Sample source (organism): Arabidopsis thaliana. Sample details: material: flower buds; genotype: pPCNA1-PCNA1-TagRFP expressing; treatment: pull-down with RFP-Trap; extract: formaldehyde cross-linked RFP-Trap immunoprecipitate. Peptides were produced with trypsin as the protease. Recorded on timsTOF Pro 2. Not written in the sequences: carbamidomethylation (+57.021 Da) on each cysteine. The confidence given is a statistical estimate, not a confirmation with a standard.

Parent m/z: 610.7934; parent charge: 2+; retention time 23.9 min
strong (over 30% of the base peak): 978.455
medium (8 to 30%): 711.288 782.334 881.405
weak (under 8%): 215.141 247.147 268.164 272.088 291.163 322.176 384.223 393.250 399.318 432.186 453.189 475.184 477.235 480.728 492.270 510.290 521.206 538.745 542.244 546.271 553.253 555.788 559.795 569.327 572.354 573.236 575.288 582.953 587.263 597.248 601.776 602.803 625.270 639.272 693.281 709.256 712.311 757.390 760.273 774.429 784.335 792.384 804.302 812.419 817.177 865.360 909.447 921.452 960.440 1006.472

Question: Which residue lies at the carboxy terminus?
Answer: K, lysine.

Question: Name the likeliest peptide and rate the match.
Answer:
* EIPVASMDSSGK, probability 99%

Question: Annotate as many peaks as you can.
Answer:
* 215.141 = a2
* 268.164 = int(PVA)
* 291.163 = y3
* 322.176 = b3-H2O
* 480.728 = y10-H2O^2
* 510.290 = b5
* 546.271 = y11^2
* 693.281 = y7-H2O
* 711.288 = y7
* 782.334 = y8
* 881.405 = y9
* 960.440 = y10-H2O
* 978.455 = y10